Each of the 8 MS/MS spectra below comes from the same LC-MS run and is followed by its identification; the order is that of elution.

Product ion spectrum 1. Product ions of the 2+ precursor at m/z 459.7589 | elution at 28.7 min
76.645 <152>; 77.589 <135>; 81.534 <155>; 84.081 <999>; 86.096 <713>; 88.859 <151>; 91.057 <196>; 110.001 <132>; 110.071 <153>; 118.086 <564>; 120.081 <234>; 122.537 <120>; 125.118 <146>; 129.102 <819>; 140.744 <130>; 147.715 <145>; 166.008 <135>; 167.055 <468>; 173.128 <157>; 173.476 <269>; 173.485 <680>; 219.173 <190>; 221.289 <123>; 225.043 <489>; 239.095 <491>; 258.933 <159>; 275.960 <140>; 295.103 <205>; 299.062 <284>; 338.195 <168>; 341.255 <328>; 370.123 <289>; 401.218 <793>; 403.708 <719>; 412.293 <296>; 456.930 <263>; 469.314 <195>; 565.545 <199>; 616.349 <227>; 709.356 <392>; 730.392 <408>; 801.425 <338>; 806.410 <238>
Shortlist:
1. KVIAGM(ox)NAV | confident
Theoretical neutral mass: 917.5004 Da
Order not shown by the fragments: K1-I3
Ions assigned: 84.081 imm. K-17, 86.096 imm. L/I, 118.086 y1, 341.255 b3, 401.218 b8^2+, 412.293 b4, 469.314 b5, 616.349 b6, 730.392 b7, 801.425 b8

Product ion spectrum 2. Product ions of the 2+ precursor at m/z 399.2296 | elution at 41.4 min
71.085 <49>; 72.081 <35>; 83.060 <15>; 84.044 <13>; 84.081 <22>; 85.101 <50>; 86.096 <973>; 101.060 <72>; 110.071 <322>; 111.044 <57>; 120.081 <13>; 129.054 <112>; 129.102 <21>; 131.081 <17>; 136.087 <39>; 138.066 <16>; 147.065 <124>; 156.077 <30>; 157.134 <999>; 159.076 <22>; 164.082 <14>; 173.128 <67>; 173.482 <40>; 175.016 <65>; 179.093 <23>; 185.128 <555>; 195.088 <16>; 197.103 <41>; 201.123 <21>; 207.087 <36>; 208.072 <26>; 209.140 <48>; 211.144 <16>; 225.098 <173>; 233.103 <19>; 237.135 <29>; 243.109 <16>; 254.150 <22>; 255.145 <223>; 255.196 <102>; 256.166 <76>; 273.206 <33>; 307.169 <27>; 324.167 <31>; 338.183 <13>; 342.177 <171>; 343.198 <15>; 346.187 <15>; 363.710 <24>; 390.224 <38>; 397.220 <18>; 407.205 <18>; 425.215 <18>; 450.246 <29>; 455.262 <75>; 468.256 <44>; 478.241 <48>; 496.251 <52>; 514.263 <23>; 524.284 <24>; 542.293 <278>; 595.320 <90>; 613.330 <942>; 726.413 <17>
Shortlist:
1. ALASISHV | confident
Theoretical neutral mass: 796.4443 Da
Order not shown by the fragments: H7-V8
Ions assigned: 72.081 imm. V, 86.096 imm. L/I, 110.071 imm. H, 131.081 AS-28 internal, 157.134 a2, 159.076 AS internal, 173.128 SI-28 internal, 185.128 b2, 197.103 SH-28 internal, 201.123 SI internal, 207.087 SH-18 internal, 225.098 SH internal, 237.135 y2-18, 255.145 y2, 256.166 b3, 307.169 y6^2+, 324.167 y3-18, 338.183 ISH internal, 342.177 y3, 343.198 b4, 363.710 y7^2+, 390.224 prec-18^2+, 425.215 SISH internal, 455.262 y4, 524.284 y5-18, 542.293 y5, 595.320 y6-18, 613.330 y6, 726.413 y7

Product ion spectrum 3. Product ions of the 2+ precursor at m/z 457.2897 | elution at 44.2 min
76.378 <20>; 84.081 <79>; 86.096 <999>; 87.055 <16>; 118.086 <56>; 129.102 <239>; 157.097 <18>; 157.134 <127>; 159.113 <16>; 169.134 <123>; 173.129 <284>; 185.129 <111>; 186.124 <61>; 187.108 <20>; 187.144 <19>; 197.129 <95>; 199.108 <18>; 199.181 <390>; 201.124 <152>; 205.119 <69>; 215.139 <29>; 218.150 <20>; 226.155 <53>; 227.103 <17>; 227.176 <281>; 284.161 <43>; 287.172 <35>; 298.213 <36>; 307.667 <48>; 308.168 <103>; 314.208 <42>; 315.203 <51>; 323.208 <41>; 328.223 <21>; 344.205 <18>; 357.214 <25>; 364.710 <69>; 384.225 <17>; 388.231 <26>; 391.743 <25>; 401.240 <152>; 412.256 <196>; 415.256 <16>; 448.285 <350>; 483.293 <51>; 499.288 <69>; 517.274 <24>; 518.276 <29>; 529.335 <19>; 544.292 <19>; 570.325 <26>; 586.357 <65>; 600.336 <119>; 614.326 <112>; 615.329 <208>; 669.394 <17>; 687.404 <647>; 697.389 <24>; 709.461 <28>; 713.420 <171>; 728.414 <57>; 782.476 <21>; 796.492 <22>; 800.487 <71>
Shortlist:
1. ILTGKPVSV | confident
Theoretical neutral mass: 912.5644 Da
Order not shown by the fragments: P6-V7
Ions assigned: 84.081 imm. K-17, 86.096 imm. L/I, 118.086 y1, 169.134 PV-28 internal, 186.124 GK internal, 187.108 y2-18, 187.144 LT-28 internal, 197.129 PV internal, 199.181 a2, 205.119 y2, 215.139 LT internal, 226.155 KP internal, 227.176 b2, 284.161 PVS internal, 287.172 TGK internal, 328.223 b3, 344.205 y7^2+, 384.225 TGKP internal, 391.743 y8-18^2+, 401.240 y4, 412.256 KPVS internal, 448.285 prec-18^2+, 529.335 y5, 586.357 y6, 669.394 y7-18, 687.404 y7, 709.461 b7, 782.476 y8-18, 796.492 b8, 800.487 y8

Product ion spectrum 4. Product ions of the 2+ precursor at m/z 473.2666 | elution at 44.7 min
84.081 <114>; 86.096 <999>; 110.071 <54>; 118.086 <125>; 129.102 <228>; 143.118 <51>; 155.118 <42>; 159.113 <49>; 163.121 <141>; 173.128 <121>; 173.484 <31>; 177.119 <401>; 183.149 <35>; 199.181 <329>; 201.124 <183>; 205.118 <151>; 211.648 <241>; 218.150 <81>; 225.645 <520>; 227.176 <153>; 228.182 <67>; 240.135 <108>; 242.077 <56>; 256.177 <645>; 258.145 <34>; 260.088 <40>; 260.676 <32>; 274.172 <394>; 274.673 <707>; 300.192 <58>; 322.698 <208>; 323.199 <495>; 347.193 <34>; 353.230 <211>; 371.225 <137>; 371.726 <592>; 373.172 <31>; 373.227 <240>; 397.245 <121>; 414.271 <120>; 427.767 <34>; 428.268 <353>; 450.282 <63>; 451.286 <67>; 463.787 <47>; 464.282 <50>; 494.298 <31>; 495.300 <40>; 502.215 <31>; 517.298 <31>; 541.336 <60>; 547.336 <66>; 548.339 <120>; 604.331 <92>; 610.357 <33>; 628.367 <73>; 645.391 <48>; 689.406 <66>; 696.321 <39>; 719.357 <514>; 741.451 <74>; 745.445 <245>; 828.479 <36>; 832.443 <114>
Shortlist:
1. LLDSGLEKA | confident
Theoretical neutral mass: 944.5179 Da
Order not shown by the fragments: G5-L6, K8-A9
Ions assigned: 84.081 imm. K-17, 86.096 imm. L/I, 199.181 a2, 201.124 y2-17, 218.150 y2, 227.176 b2, 240.135 SGL-18 internal, 242.077 DSG-18 internal, 258.145 SGL internal, 260.088 DSG internal, 347.193 y3, 373.172 LDSG internal, 517.298 y5, 604.331 y6, 719.357 y7, 832.443 y8
Further peaks fit a co-eluting peptide: RVPPPPPIA, charge 2, m/z 472.29; its peaks: 256.177 b2, 300.192 y3, 353.230 b3, 397.245 y4, 450.282 b4, 494.298 y5, 547.336 b5

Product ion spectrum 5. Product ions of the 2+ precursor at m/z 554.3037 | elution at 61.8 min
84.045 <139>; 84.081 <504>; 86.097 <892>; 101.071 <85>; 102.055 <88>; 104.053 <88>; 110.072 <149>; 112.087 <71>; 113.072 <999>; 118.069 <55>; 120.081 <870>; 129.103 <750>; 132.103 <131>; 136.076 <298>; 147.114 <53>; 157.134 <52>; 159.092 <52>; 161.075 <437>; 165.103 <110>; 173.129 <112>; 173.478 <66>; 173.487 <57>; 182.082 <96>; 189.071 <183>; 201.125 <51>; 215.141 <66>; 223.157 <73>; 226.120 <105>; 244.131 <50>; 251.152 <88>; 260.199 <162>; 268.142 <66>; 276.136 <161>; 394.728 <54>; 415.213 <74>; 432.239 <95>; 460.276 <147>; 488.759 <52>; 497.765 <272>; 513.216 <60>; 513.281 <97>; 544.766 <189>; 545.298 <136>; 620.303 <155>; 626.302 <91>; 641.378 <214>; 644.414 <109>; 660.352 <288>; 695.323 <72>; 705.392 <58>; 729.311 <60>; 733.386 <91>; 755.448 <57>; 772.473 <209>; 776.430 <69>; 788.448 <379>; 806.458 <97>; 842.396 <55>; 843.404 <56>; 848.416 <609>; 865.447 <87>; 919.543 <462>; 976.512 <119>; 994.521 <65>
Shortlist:
1. GMFQRLDKL | confident
Theoretical neutral mass: 1106.5906 Da
Order not shown by the fragments: G1-M2
Ions assigned: 84.045 imm. Q-17, 84.081 imm. K-17, 86.097 imm. L/I, 101.071 imm. Q, 104.053 imm. M, 112.087 imm. R-17, 120.081 imm. F, 132.103 y1, 161.075 a2, 189.071 b2, 244.131 DK internal, 260.199 y2, 276.136 FQ internal, 432.239 FQR internal, 460.276 y7^2+, 488.759 b8^2+, 513.281 QRLD internal, 545.298 prec-18^2+, 620.303 b5, 644.414 y5, 705.392 a6, 733.386 b6, 755.448 y6-17, 772.473 y6, 848.416 b7, 919.543 y7, 976.512 b8

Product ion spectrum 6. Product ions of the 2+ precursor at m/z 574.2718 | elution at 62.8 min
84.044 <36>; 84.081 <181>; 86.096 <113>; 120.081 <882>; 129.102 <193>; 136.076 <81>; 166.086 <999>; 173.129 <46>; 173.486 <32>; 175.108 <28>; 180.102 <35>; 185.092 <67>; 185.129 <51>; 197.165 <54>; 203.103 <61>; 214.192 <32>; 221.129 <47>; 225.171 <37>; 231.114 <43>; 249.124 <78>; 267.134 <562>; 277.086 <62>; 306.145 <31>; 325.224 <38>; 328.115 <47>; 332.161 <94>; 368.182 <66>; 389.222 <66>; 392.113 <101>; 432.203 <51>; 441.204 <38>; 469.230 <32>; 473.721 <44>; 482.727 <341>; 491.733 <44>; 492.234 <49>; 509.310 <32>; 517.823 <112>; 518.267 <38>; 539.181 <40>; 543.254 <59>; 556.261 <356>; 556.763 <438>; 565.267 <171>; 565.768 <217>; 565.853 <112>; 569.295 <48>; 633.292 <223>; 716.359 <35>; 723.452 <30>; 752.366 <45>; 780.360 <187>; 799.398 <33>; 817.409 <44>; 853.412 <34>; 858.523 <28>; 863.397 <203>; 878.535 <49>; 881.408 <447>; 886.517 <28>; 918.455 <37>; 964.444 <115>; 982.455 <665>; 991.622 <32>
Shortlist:
1. KIM(ox)EDFTTF | confident
Theoretical neutral mass: 1146.5267 Da
Order not shown by the fragments: K1-M3
Ions assigned: 84.044 imm. E-18, 84.081 imm. K-17, 86.096 imm. L/I, 120.081 imm. F, 166.086 y1, 175.108 TT-28 internal, 185.092 TT-18 internal, 203.103 TT internal, 214.192 a2, 249.124 y2-18, 267.134 y2, 277.086 M(ox)E internal, 325.224 b3-64, 368.182 y3, 389.222 b3, 392.113 M(ox)ED internal, 432.203 b7-18^2+, 441.204 b7^2+, 482.727 b8-18^2+, 491.733 b8^2+, 492.234 b8^2+ 13C, 518.267 b4, 539.181 M(ox)EDF internal, 565.267 prec-18^2+, 565.768 prec-18^2+ 13C, 569.295 b5-64, 633.292 b5, 716.359 b6-64, 752.366 a6, 780.360 b6, 817.409 b7-64, 853.412 a7, 863.397 b7-18, 881.408 b7, 918.455 b8-64, 964.444 b8-18, 982.455 b8

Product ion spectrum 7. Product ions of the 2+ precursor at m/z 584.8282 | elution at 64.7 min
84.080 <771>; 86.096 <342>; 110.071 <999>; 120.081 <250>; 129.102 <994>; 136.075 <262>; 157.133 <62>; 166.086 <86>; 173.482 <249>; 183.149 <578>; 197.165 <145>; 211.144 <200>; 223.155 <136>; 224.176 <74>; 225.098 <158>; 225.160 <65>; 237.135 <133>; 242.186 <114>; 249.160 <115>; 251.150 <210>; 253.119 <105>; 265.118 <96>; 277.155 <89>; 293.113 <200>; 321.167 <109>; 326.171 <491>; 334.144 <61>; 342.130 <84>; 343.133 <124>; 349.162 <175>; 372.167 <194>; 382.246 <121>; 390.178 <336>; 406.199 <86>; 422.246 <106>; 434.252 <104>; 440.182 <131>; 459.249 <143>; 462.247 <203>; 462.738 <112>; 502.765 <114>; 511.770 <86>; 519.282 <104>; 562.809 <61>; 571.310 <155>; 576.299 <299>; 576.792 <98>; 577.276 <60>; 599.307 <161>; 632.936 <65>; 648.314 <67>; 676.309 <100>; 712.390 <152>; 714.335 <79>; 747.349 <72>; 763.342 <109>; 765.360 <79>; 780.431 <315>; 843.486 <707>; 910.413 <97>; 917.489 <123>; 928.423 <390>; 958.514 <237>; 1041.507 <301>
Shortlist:
1. PLDPGGHLHLL | confident
Theoretical neutral mass: 1167.6400 Da
Order not shown by the fragments: P1-L2, P4-L8
Ions assigned: 86.096 imm. L/I, 110.071 imm. H, 183.149 a2, 211.144 b2, 326.171 b3, 349.162 PGGH internal, 382.246 y3, 422.246 y8^2+, 462.247 PGGHL internal, 462.738 b9^2+, 519.282 b10^2+, 599.307 PGGHLH internal, 843.486 y8, 958.514 y9
Further peaks fit a co-eluting peptide: KLYEFVHSF, charge 2, m/z 585.30; its peaks: 166.086 y1, 242.186 b2, 253.119 y2, 390.178 y3, 765.360 y6, 780.431 b6, 917.489 b7, 928.423 y7, 1041.507 y8

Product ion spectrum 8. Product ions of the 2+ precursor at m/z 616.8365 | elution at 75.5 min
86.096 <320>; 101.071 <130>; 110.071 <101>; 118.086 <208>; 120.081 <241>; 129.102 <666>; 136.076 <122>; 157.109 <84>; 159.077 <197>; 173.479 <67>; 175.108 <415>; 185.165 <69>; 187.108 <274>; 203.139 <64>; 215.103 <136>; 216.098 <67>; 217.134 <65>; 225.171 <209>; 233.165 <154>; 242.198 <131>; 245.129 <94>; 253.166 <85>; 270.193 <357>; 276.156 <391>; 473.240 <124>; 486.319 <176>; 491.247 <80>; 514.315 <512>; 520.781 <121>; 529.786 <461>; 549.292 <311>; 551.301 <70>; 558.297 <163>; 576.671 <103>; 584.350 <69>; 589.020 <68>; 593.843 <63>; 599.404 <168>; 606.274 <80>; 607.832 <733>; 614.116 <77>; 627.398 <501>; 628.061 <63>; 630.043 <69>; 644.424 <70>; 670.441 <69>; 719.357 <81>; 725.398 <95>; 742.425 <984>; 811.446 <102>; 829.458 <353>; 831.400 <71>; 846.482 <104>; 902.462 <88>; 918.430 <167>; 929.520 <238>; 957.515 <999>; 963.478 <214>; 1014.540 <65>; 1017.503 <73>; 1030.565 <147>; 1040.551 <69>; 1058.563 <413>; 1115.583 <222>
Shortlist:
1. RLPFLDSQTGV | confident
Theoretical neutral mass: 1231.6561 Da
Order not shown by the fragments: R1-L2, P3-F4
Ions assigned: 86.096 imm. L/I, 101.071 imm. Q, 118.086 y1, 120.081 imm. F, 159.077 TG internal, 175.108 y2, 216.098 SQ internal, 217.134 PF-28 internal, 242.198 a2, 245.129 PF internal, 253.166 b2-17, 270.193 b2, 276.156 y3, 473.240 y5-18, 486.319 a4, 491.247 y5, 514.315 b4, 520.781 b9-18^2+, 529.786 b9^2+, 549.292 b10-18^2+, 558.297 b10^2+, 599.404 a5, 606.274 y6, 607.832 prec-18^2+, 627.398 b5, 719.357 y7, 725.398 b6-17, 742.425 b6, 811.446 b7-18, 829.458 b7, 929.520 a8, 957.515 b8, 963.478 y9, 1030.565 a9, 1040.551 b9-18, 1058.563 b9, 1115.583 b10

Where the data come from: Origin (species): Homo sapiens. The sample: run type: fraction series; strain: SK-N-MC expressing HLA-A*02:01; material: cells; health: Ewing sarcoma; treatment: interferon gamma; dose: 100 IU/mL; time: 24 h; extract: HLA class I peptides (bb7.2 immunoprecipitation); fraction: 5. Sample preparation did not include digestion with a protease. Spectra from Orbitrap Fusion, fragmentation method HCD.